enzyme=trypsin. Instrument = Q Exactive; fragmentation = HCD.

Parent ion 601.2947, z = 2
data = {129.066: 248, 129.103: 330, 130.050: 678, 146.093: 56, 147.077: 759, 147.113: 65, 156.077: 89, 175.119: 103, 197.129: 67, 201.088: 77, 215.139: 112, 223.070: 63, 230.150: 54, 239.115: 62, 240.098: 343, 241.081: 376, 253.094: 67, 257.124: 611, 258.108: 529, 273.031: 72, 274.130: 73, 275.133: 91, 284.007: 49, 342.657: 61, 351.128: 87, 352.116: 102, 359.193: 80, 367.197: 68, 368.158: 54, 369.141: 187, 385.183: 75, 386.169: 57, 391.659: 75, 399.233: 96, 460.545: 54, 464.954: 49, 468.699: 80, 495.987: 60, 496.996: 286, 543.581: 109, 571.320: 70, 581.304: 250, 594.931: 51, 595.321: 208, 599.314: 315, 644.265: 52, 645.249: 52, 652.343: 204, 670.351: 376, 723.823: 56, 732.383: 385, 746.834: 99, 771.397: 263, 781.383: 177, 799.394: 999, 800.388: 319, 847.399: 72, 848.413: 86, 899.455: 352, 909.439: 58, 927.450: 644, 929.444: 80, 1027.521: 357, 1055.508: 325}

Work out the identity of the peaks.
799.394 (b7); 147.077 (y1); 130.050 (y1-NH3); 927.450 (b8); 257.124 (y2-H2O); 258.108 (y2-NH3); 670.351 (b6); 1027.521 (a9); 899.455 (a8); 1055.508 (b9); 599.314 (b5); 771.397 (a7); 581.304 (b5-H2O); 129.066 (y1-H2O); 652.343 (b6-H2O); 781.383 (b7-H2O); 215.139 (a2); 399.233 (b3); 275.133 (y2); 201.088 (internal AE); 385.183 (y3-H2O); 571.320 (a5); 909.439 (b8-H2O); 386.169 (y3-NH3)

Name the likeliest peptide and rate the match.
EIRAEAEQQQ
Assignment confidence: 0.99
Runners-up: -

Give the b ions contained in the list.
b3, b5, b6, b7, b8 and b9.